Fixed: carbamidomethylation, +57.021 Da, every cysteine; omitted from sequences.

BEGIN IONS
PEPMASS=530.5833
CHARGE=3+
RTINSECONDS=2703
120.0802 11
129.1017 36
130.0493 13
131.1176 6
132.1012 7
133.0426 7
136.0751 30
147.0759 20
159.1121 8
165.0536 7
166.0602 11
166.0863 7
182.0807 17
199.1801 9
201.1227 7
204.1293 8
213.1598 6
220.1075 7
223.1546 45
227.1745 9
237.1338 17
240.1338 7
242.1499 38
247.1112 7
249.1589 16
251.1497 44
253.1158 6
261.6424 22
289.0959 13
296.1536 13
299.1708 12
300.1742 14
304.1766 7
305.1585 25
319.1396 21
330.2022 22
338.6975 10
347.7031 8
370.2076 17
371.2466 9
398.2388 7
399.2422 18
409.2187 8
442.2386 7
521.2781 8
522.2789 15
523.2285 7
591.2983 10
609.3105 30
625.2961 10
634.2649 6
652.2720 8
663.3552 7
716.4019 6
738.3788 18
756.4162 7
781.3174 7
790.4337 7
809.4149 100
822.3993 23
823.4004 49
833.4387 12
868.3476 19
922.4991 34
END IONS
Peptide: RLHDSISEEGFHY
ID confidence: 0.99
Precursor mass error: +0.7 ppm
Backbone bonds with an ion: 9 of 12
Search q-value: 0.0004
Neutral mass: 1588.728 Da
Assigned peaks: 120.08 (imm. F), 136.08 (imm. Y), 182.08 (y1), 204.13 (b3(2+)), 261.64 (b4(2+)), 296.15 (b5-18(2+)), 305.16 (b5(2+)), 319.14 (y2), 522.28 (b4), 523.23 (y4), 591.30 (b5-18), 609.31 (b5), 634.26 (y5-18), 652.27 (y5), 781.32 (y6), 868.35 (y7)

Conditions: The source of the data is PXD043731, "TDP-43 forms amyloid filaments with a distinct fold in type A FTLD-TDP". Sample origin: Homo sapiens. Cleaved with chymotrypsin. Instrument and fragmentation method: Orbitrap Eclipse, HCD.